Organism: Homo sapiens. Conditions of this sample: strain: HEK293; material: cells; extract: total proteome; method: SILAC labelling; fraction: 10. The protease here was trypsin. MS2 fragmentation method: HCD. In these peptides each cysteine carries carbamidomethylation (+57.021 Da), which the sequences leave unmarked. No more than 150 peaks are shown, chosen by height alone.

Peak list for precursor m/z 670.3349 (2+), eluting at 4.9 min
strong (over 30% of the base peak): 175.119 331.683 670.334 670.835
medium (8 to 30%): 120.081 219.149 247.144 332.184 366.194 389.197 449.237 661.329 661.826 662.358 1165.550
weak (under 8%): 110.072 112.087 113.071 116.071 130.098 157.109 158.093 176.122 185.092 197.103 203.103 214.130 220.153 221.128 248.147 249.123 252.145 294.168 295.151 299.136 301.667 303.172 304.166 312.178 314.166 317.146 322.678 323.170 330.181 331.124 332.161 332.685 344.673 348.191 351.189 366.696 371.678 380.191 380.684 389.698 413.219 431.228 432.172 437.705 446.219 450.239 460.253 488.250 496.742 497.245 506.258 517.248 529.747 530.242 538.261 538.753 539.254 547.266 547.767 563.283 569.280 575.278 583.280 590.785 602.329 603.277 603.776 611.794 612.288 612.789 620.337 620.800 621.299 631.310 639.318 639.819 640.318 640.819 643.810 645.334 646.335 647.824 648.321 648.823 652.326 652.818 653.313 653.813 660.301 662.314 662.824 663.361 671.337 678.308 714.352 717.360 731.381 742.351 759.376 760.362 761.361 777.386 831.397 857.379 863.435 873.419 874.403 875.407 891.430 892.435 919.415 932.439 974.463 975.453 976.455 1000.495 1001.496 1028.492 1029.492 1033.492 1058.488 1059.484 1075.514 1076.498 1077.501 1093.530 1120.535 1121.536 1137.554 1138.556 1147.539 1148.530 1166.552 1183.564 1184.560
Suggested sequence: VFTTNN(+0.98)GRHHR (0.99)
Formula: C56H86N22O17 | Calculated mass: 1338.6541 Da | Precursor error: +0.8 ppm | Bond coverage: 9 of 10 | Species: Homo sapiens | Measured neutral mass: 1338.655 Da
Assignments:
immonium H: 110.072
immonium R-NH3: 112.087
immonium F: 120.081
y1-H2O: 157.109
y1-NH3: 158.093
y1: 175.119
y1 13C: 176.122
int(TT-H2O): 185.092
int(TT): 203.103
int(GR): 214.130
a2: 219.149
a2 13C: 220.153
int(FT-CO): 221.128
b2: 247.144
b2 13C: 248.147
int(FT): 249.123
y2-H2O: 294.168
y2-NH3: 295.151
int(TTN-H2O): 299.136
y2: 312.178
int(TTN): 317.146
y5-NH3++: 323.170
b3-H2O: 330.181
int(TNN(+0.98)): 331.124
y5++: 331.683
y5++ 13C: 332.184
y5++ 13C2: 332.685
b3: 348.191
int(GRH): 351.189
y6-NH3++: 380.684
y6++: 389.197
y6++ 13C: 389.698
b4-H2O: 431.228
int(TTNN(+0.98)): 432.172
b8-NH3++: 437.705
b8++: 446.219
b4: 449.237
b4 13C: 450.239
int(GRHH): 488.250
y8++: 496.742
y8++ 13C: 497.245
y9-H2O++: 538.261
y9-NH3++: 538.753
y9-NH3++ 13C: 539.254
y9++: 547.266
y9++ 13C: 547.767
b5: 563.283
b10++: 583.280
y10-H2O++: 611.794
y10-NH3++: 612.288
y10-NH3++ 13C: 612.789
y10++: 620.800
y10++ 13C: 621.299
y5-NH3: 645.334
y5-NH3 13C: 646.335
b6-H2O: 660.301
prec-H2O++: 661.329
prec-NH3++: 661.826
y5: 662.358
y5 13C: 663.361
prec++: 670.334
prec++ 13C: 670.835
prec++ 13C2: 671.337
b6: 678.308
y6-NH3: 760.362
y6-NH3 13C: 761.361
y6: 777.386
a8: 863.435
b8-H2O: 873.419
b8-NH3: 874.403
b8-NH3 13C: 875.407
b8: 891.430
b8 13C: 892.435
y8-H2O: 974.463
y8-NH3: 975.453
y8-NH3 13C: 976.455
a9: 1000.495
a9 13C: 1001.496
b9: 1028.492
b9 13C: 1029.492
y9-H2O: 1075.514
y9-NH3: 1076.498
y9-NH3 13C: 1077.501
y9: 1093.530
a10: 1137.554
a10 13C: 1138.556
b10-H2O: 1147.539
b10-NH3: 1148.530
b10: 1165.550
b10 13C: 1166.552